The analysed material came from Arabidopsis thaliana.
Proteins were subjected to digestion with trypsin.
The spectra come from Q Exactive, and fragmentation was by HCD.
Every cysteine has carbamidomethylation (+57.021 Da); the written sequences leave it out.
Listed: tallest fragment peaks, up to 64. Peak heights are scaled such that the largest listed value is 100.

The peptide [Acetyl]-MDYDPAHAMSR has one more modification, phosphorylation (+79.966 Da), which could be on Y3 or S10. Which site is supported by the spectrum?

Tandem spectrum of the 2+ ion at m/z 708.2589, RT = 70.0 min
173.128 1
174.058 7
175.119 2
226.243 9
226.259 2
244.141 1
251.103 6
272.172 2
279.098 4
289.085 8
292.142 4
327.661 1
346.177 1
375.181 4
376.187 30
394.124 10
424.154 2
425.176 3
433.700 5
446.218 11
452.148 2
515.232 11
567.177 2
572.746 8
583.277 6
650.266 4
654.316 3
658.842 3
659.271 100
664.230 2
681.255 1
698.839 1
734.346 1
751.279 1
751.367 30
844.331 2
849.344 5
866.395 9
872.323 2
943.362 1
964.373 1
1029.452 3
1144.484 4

It is on S10, making the peptide [Acetyl]-MDYDPAHAMS[Phospho]R. Fits S10, not Y3: y7^2+ at 425.176, y7 at 849.344 and b7 at 872.323.

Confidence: 99%
Assignments:
* 659.27 = p-H3PO4^2+
* 376.19 = y7-H3PO4^2+
* 751.37 = y7-H3PO4
* 515.23 = y9-H3PO4^2+
* 446.22 = y4-H3PO4
* 394.12 = internal DYD
* 866.40 = y8-H3PO4
* 289.09 = b2
* 572.75 = y10-H3PO4^2+
* 174.06 = b1
* 251.10 = internal DY-CO
* 583.28 = y5-H3PO4
* 433.70 = y8-H3PO4^2+
* 849.34 = y7
* 279.10 = internal DY
* 1144.48 = y10-H3PO4
* 375.18 = y3-H3PO4
* 292.14 = y5-H3PO4^2+
* 425.18 = y7^2+
* 654.32 = y6-H3PO4
* 1029.45 = y9-H3PO4
* 872.32 = b7
* 452.15 = b3
* 424.15 = a3
* 844.33 = a7
* 175.12 = y1
* 567.18 = b4
* 664.23 = b5
* 943.36 = b8
* 327.66 = y6-H3PO4^2+
* 681.26 = y5
* 964.37 = y8
* 244.14 = y2-H3PO4